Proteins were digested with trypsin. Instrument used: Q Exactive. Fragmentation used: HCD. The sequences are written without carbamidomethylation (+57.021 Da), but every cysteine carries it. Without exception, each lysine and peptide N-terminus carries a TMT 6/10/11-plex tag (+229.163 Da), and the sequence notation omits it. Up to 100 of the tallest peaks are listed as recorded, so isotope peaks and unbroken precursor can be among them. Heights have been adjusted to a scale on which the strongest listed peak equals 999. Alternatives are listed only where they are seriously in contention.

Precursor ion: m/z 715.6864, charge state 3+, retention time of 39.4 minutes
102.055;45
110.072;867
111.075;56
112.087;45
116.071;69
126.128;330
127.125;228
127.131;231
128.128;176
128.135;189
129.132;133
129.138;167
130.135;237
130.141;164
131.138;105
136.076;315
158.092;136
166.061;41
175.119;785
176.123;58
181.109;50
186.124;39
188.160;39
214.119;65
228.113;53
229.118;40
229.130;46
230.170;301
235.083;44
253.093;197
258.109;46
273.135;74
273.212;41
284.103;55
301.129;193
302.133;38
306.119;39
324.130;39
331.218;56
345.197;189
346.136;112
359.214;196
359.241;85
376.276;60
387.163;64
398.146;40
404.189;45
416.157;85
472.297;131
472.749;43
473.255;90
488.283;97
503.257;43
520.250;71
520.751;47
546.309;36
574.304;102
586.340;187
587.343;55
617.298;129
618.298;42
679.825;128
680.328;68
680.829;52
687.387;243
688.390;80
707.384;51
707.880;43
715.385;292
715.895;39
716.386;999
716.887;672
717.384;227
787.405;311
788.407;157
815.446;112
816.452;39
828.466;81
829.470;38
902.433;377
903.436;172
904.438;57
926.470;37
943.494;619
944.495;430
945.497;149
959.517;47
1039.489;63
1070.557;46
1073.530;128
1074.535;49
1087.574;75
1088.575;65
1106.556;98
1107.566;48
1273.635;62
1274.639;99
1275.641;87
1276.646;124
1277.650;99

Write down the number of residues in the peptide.
Length: 16 residues.

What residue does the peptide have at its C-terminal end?
The residue is arginine (R).

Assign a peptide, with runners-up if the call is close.
ELNELDYHDAVNVNDR
Conf.: 99%
Alternative assignments: n/a

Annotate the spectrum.
y1 (175.119); y3 (404.189); y4 (503.257); y5 (617.298); y7 (787.405); y8 (902.433); y9 (1039.489); y9^2 (520.250); b1 (359.214); b2 (472.297); b3 (586.340); b5 (828.466); b6 (943.494); b7 (1106.556); b9^2 (679.825); y1-17 (158.092); y3-17 (387.163); b6-17 (926.470); a1 (331.218); VN-28 internal (186.124); VN internal (214.119); LD internal (229.118); HD internal (253.093); YH-28 internal (273.135); YH internal (301.129); HDA internal (324.130); DYH internal (416.157); immonium E (102.055); immonium H (110.072); immonium R-17 (112.087); immonium Y (136.076); tag ion (230.170); tag reporter (126.128); tag reporter (127.125); tag reporter (127.131); tag reporter (128.128); tag reporter (128.135); tag reporter (129.132); tag reporter (129.138); tag reporter (130.135); tag reporter (130.141); tag reporter (131.138); immonium H M+1 (111.075); y1 M+1 (176.123); YH internal M+1 (302.133); y9^2 M+1 (520.751); b3 M+1 (587.343); y5 M+1 (618.298); b9^2 M+1 (680.328); b9^2 M+2 (680.829); y7 M+1 (788.407); b5 M+1 (829.470); y8 M+1 (903.436); y8 M+2 (904.438); b6 M+1 (944.495); b6 M+2 (945.497); b7 M+1 (1107.566)

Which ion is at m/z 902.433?
Peak m/z 902.433 -> y8: the last 8 residues (DAVNVNDR), charge 1+.

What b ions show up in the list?
b1, b2, b3, b5, b6, b7 and b9.

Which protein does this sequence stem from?
Alpha-actinin-2 (Actn2, Q9JI91), residues 467 to 482.

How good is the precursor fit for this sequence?
Since the calculated m/z is 715.6852, the error works out to +1.7 ppm.